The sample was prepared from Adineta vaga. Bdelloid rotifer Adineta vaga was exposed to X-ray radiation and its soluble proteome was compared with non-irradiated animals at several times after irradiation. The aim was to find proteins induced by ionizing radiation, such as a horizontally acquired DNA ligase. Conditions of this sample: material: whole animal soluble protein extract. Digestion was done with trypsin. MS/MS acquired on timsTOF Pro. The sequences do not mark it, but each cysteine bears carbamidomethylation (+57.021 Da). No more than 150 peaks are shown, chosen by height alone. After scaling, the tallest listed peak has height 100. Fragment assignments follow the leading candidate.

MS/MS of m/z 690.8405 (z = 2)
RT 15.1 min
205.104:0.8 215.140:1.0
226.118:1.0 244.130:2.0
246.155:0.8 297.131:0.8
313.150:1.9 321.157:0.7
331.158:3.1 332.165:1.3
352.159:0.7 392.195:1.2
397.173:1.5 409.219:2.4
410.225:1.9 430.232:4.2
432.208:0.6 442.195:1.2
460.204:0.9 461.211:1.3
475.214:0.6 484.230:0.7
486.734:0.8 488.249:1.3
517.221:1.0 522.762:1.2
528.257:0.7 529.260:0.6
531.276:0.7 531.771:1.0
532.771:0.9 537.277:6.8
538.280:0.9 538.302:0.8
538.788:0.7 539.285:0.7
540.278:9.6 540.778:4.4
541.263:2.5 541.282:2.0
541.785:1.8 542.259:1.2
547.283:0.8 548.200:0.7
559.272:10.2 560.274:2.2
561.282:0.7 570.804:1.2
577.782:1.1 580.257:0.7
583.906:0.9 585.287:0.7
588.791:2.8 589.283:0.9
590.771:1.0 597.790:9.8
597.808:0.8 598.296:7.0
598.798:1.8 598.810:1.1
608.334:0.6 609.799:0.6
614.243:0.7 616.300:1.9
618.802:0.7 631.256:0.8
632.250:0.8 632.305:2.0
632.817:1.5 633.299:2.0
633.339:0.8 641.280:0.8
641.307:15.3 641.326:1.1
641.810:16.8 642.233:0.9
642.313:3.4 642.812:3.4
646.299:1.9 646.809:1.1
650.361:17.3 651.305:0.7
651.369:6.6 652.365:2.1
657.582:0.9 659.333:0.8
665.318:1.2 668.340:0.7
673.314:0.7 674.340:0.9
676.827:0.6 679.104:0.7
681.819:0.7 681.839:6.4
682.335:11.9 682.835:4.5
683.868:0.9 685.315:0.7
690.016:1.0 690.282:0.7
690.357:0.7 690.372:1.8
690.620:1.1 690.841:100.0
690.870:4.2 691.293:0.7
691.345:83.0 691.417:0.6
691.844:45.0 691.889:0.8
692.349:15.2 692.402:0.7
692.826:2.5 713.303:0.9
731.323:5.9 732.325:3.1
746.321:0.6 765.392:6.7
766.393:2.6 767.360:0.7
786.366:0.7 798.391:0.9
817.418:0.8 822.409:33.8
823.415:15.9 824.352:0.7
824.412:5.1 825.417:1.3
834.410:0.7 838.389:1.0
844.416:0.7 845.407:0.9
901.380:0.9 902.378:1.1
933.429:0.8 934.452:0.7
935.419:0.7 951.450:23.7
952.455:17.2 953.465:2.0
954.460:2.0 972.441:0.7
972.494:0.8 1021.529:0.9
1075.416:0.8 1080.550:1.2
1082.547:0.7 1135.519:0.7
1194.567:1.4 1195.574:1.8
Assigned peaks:
244.130 int(DK)
246.155 y2+
313.150 int(SDK-H2O)
331.158 int(SDK)
392.195 y3-NH3+
409.219 y3+
430.232 b4+
460.204 int(SDKE)
486.734 b9++
531.276 y9-H2O++
531.771 y9-NH3++
537.277 y4+
538.280 y4+ M+1
540.278 y9++
540.778 y9++ M+1
541.263 b5-H2O+
541.282 y9++ M+2
541.785 y9++ M+3
559.272 b5+
560.274 b5+ M+1
561.282 b5+ M+2
588.791 y10-H2O++
589.283 y10-NH3++
597.790 y10++
598.296 y10++ M+1
598.798 y10++ M+2
616.300 b6+
632.305 y11-H2O++
633.339 y5-NH3+
641.307 y11++
641.810 y11++ M+1
642.313 y11++ M+2
642.812 y11++ M+3
650.361 y5+
651.369 y5+ M+1
681.839 p-H2O++
682.335 p-NH3++
682.835 p-NH3++ M+1
690.841 p++
691.345 p++ M+1
691.844 p++ M+2
692.349 p++ M+3
713.303 b7-H2O+
731.323 b7+
732.325 b7+ M+1
765.392 y6+
766.393 y6+ M+1
822.409 y7+
823.415 y7+ M+1
824.412 y7+ M+2
825.417 y7+ M+3
933.429 y8-H2O+
951.450 y8+
952.455 y8+ M+1
953.465 y8+ M+2
954.460 b9-H2O+
1135.519 b10+
1194.567 y10+
1195.574 y10+ M+1
Best candidate: VSDKEGDIQYAR
Certainty: 0.99
PTMs: none
Formula: C58H93N17O22
Theoretical neutral mass: 1379.6681 Da
Error: -1.2 ppm
Cleavages seen: 10 of 11
Neutral mass: 1379.666 Da
Residues the ladder does not order: A11-R12